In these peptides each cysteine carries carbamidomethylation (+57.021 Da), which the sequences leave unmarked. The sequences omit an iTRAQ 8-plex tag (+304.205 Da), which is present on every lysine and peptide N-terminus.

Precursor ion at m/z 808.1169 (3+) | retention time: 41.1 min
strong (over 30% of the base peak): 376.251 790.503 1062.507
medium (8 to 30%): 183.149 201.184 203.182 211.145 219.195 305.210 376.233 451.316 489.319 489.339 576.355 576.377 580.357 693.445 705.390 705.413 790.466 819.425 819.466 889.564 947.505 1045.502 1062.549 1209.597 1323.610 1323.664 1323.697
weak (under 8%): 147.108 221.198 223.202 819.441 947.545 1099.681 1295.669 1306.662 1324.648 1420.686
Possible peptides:
- ALSENQDFNPLVPLEK: 99%
PTMs: only the fixed ones | Formula: C95[13C]14H176N26[15N]2O33 | Calculated monoisotopic mass: 2421.3365 Da | Precursor error: -3.1 ppm | Intensity explained: 60% | Bond coverage: 15 of 15 | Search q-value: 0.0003 | Organism: Felis catus
Ion assignments:
  183.149 internal PL-CO
  211.145 internal PL
  305.210 intact tag
  376.251 b_1
  451.316 y_1
  489.339 b_2
  576.355 b_3
  580.357 y_2
  693.445 y_3
  705.413 b_4
  790.503 y_4
  819.441 b_5
  889.564 y_5
  947.505 b_6
  1045.502 b_7-NH3
  1062.549 b_7
  1209.597 b_8
  1323.664 b_9
  1420.686 b_10

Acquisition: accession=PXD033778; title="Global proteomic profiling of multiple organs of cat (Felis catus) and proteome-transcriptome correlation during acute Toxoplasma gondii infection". Sample source (organism): Felis catus. Digestion enzyme: trypsin. What were the spectra measured on? TripleTOF 5600.